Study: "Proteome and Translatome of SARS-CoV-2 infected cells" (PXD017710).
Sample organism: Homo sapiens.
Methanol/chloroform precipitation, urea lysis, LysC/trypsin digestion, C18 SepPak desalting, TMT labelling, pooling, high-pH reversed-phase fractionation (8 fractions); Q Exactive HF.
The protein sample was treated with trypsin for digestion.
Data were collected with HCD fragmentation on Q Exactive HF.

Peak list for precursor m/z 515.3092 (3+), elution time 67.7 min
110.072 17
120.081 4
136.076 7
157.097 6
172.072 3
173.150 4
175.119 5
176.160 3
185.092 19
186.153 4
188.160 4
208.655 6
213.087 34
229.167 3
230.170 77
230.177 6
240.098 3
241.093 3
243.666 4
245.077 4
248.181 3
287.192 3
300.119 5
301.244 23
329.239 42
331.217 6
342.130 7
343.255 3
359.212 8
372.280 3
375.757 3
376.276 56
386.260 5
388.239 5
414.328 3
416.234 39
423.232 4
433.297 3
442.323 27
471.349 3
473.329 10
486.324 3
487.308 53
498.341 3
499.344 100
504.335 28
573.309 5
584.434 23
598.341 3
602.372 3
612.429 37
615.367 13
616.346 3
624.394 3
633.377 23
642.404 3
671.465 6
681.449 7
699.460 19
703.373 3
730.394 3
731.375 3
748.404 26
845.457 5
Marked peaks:
m/z 376.276: y1 +K(tmt)
m/z 504.335: y2 +Q
m/z 633.377: y3 +E
m/z 748.404: y4 +D
m/z 845.457: y5 +P
m/z 423.232: y5^2+
m/z 329.239: b1 +(tmt)-V
m/z 442.323: b2 +L
m/z 499.344: b3 +G
m/z 612.429: b4 +I
m/z 699.460: b5 +S
m/z 486.324: y2-H2O
m/z 487.308: y2-NH3
m/z 615.367: y3-H2O
m/z 616.346: y3-NH3
m/z 730.394: y4-H2O
m/z 731.375: y4-NH3
m/z 681.449: b5-H2O
m/z 301.244: a1
m/z 414.328: a2
m/z 471.349: a3
m/z 584.434: a4
m/z 671.465: a5
m/z 157.097: int SP-CO
m/z 185.092: int SP
m/z 213.087: int PD
m/z 245.077: int DE
m/z 300.119: int SPD
m/z 342.130: int PDE
m/z 230.170: intact tag
Candidates:
- (tmt)-VLGISPDEQK(tmt), probability 99%
Bonds covered: 9 of 9; Protein match: Unconventional myosin-XVIIIa (MYO18A, Q92614); Organism: Homo sapiens; Observed mass: 1542.906 Da; Order not shown by the fragments: none